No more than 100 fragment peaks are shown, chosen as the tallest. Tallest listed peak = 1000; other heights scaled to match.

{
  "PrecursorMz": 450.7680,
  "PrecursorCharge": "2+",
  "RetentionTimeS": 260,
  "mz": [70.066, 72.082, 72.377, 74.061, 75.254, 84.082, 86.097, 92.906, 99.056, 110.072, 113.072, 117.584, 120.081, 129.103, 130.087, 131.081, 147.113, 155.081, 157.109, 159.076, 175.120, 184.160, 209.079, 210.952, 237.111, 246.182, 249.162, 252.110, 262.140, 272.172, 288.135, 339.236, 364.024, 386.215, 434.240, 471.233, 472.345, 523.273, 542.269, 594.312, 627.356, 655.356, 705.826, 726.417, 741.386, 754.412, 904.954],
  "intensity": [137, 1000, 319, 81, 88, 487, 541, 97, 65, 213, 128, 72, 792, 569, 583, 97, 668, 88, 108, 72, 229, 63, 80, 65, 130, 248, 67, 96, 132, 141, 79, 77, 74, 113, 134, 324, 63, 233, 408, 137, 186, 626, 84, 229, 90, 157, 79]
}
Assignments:
147.113 → y1 +K
246.182 → y2 +V
471.233 → b4
542.269 → b5 +A
655.356 → b6 +L
129.103 → y1-H2O
130.087 → y1-NH3
726.417 → y7-H2O
627.356 → a6
72.082 → immonium V
84.082 → immonium K-NH3
86.097 → immonium L/I
What it could be:
1. RQADALVK	near certain, 98%
Modifications: none | Chemical formula: C38H69N13O12 | Error: +2.9 ppm | Explained intensity: 56% | Bond coverage: 4 of 7 | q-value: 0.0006 | Order not shown by the fragments: R1-D4

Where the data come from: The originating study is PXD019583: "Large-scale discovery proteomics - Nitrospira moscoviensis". In terms of species, the sample is from Nitrospira moscoviensis. Sample conditions: strain: M-1; genome: NZ_CP011801.1; material: cells; medium: NOB mineral salts medium with nitrite; setting: membrane bioreactor, steady state; extract: membrane protein fraction (DDM solubilised). Proteolytic enzyme: trypsin. Analysis was carried out on Q Exactive.